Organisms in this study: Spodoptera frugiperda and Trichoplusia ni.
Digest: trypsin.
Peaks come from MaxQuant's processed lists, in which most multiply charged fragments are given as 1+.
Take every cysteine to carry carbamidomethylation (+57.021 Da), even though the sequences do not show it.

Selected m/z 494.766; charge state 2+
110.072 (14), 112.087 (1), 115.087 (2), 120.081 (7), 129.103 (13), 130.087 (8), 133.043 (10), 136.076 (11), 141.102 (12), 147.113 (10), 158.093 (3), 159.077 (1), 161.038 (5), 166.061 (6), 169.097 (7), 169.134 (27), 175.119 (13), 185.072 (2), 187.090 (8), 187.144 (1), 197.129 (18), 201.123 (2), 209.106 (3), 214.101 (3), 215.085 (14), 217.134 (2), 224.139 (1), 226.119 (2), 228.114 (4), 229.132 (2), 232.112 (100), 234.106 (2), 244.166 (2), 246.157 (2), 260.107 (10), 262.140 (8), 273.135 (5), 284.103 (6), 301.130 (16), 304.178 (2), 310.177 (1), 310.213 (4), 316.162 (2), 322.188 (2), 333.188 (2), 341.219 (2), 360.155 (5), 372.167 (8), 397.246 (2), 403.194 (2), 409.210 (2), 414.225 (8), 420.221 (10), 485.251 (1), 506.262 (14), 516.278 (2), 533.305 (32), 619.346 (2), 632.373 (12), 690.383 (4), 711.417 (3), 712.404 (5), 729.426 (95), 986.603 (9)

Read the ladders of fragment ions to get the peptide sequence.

A neutral mass of 987.517 Da follows from the precursor at m/z 494.766 with charge 2+.

Series: y; read from: C-terminus; start: water plus a proton (19.018):
y1 175.119: +156.101 = R
y2 246.157: +71.038 = A
y3 333.188: +87.031 = S
y4 420.221: +87.033 = S
y5 533.305: +113.084 = L/I
y6 632.373: +99.068 = V
y7 729.426: +97.053 = P
Beyond the last y ion, up to the whole peptide (MH+): 259.10 = a gap that fits C(+57.02) + V, or M + Q (order open)

Result: [259.10]PVLSSAR, incomplete where a mass is shown. Any L could be I.

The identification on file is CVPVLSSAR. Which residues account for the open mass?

259.10: C[Carbamidomethyl]V, 259.099 by calculation
Total: 987.517 Da calculated, 987.517 Da from the precursor.

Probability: 99%
Identified fragments: [(112.09, "R-17 immonium"), (133.04, "a1"), (158.09, "y1-17"), (159.08, "int. SA"), (169.13, "int. VP-28"), (175.12, "y1"), (197.13, "int. VP"), (201.12, "int. LS"), (229.13, "y2-17"), (232.11, "a2"), (246.16, "y2"), (260.11, "b2"), (310.21, "int. PVL"), (316.16, "y3-17"), (333.19, "y3"), (397.25, "int. PVLS"), (403.19, "y4-17"), (420.22, "y4"), (516.28, "y5-17"), (533.31, "y5"), (632.37, "y6"), (711.42, "y7-18"), (712.40, "y7-17"), (729.43, "y7")]